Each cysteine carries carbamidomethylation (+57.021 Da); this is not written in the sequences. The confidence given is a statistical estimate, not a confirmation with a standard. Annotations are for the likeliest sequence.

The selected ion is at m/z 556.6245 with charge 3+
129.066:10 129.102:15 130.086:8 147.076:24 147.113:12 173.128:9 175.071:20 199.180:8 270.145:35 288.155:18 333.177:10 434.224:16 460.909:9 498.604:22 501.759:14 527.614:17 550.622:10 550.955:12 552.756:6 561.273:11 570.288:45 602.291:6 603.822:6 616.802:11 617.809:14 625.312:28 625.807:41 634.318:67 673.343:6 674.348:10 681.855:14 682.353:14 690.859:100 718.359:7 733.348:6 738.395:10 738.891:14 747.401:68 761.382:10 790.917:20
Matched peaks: 147.11 (y1 +K) | 333.18 (y3 +GE) | 434.22 (y4 +T) | 718.36 (y6 +FH) | 501.76 (y8(2+) +QR) | 570.29 (y9(2+) +H) | 634.32 (y10(2+) +Q) | 690.86 (y11(2+) +I) | 460.91 (y11(3+)) | 747.40 (y12(2+) +L) | 498.60 (y12(3+)) | 790.92 (y13(2+) +S) | 527.61 (y13(3+)) | 175.07 (b2 +SS) | 288.16 (b3 +L) | 761.38 (b13(2+)) | 129.10 (y1-H2O) | 130.09 (y1-NH3) | 625.31 (y10-H2O(2+)) | 625.81 (y10-NH3(2+)) | 681.86 (y11-H2O(2+)) | 682.35 (y11-NH3(2+)) | 738.40 (y12-H2O(2+)) | 738.89 (y12-NH3(2+)) | 270.15 (b3-H2O) | 147.08 (a2) | 550.62 (precursor-H2O(3+)) | 550.96 (precursor-NH3(3+))
Best hit: SSLIQHQRFHTGEK
Probability: 99%
Mods: none
Elemental formula: C72H114N24O22
Monoisotopic mass: 1666.8540 Da
Precursor mass error: -1.4 ppm
Backbone bonds with an ion: 10 of 13
Observed mass: 1666.852 Da
Order not fixed by the main ion series: Q7-R8, F9-H10, G12-E13

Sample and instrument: Fragmentation = HCD. Sample: chemically synthesised peptides.